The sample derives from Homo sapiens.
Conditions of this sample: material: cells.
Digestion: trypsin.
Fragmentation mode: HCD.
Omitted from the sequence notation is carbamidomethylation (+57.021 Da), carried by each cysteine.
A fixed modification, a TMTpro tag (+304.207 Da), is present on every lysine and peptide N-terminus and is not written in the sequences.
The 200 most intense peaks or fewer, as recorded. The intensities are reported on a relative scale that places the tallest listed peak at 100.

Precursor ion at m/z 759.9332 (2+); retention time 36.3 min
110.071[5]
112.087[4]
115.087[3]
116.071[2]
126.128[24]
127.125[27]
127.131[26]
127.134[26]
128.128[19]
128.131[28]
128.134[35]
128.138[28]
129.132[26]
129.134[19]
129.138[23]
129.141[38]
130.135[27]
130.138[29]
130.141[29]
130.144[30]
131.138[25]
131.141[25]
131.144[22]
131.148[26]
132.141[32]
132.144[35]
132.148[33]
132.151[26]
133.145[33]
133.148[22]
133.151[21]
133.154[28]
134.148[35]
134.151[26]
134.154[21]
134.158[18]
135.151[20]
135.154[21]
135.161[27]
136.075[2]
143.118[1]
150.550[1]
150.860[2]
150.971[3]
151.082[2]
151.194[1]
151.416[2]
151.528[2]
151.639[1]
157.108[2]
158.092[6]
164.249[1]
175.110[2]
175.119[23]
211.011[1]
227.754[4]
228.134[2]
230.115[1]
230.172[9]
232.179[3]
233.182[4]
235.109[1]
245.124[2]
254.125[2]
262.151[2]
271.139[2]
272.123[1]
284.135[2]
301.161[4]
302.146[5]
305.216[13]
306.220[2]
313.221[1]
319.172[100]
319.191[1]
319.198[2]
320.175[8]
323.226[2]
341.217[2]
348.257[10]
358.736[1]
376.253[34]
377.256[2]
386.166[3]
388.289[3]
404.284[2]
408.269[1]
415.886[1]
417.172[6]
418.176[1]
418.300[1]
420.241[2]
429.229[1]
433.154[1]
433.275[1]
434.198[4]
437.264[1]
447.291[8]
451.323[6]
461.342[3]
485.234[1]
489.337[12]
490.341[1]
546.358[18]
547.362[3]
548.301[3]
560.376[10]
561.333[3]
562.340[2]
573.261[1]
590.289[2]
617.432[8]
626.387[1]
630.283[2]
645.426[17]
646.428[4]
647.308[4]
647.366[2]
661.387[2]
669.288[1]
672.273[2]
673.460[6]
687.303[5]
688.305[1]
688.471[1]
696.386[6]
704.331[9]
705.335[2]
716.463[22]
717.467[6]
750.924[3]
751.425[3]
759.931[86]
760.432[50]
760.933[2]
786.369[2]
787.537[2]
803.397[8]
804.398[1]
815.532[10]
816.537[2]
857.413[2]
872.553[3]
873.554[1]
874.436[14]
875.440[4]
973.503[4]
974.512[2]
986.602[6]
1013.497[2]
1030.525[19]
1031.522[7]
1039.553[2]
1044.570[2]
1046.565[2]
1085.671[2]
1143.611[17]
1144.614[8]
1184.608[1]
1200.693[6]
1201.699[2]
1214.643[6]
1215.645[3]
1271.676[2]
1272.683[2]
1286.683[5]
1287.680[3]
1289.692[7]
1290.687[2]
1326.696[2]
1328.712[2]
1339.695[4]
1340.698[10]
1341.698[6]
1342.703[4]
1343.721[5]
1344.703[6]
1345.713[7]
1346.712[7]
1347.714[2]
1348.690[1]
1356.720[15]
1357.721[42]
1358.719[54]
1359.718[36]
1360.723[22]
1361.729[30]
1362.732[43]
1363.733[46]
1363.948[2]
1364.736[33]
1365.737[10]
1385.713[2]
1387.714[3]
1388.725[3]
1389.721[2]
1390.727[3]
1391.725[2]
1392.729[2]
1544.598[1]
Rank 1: ALGVAVGGGVDGSR (prob. 0.99)
PTMs: only the fixed ones
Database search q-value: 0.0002
Measured neutral mass: 1517.852 Da
Peak annotations:
mz,ion
112.087,immonium R-NH3
126.128,reporter
127.125,reporter
127.131,reporter
127.134,reporter
128.128,reporter
128.131,reporter
128.134,reporter
128.138,reporter
129.132,reporter
129.134,reporter
129.138,reporter
129.141,reporter
130.135,reporter
130.138,reporter
130.141,reporter
130.144,reporter
131.138,reporter
131.141,reporter
131.144,reporter
131.148,reporter
132.141,reporter
132.144,reporter
132.148,reporter
132.151,reporter
133.145,reporter
133.148,reporter
133.151,reporter
133.154,reporter
134.148,reporter
134.151,reporter
134.154,reporter
134.158,reporter
135.151,reporter
135.154,reporter
135.161,reporter
157.108,y1-H2O
158.092,y1-NH3
175.119,y1
228.134,int. GVA
245.124,y2-NH3
262.151,y2
271.139,int. VGGG
272.123,int. GVD
301.161,y3-H2O
302.146,y3-NH3
305.216,whole tag
306.220,whole tag isotope
319.172,y3
320.175,y3 isotope
341.217,int. LGVA
348.257,a1
376.253,b1
377.256,b1 isotope
417.172,y4-NH3
418.176,y4-NH3 isotope
434.198,y4
461.342,a2
489.337,b2
490.341,b2 isotope
546.358,b3
547.362,b3 isotope
573.261,y6-NH3
590.289,y6
617.432,a4
630.283,y7-NH3
645.426,b4
646.428,b4 isotope
647.308,y7
687.303,y8-NH3
688.305,y8-NH3 isotope
688.471,a5
704.331,y8
705.335,y8 isotope
716.463,b5
717.467,b5 isotope
750.924,precursor-H2O++
751.425,precursor-H2O++ isotope
759.931,precursor++
760.432,precursor++ isotope
760.933,precursor++ 2nd isotope
786.369,y9-NH3
787.537,a6
803.397,y9
804.398,y9 isotope
815.532,b6
816.537,b6 isotope
857.413,y10-NH3
872.553,b7
873.554,b7 isotope
874.436,y10
875.440,y10 isotope
973.503,y11
974.512,y11 isotope
986.602,b9
1013.497,y12-NH3
1030.525,y12
1031.522,y12 isotope
1085.671,b10
1143.611,y13
1144.614,y13 isotope
1200.693,b11
1201.699,b11 isotope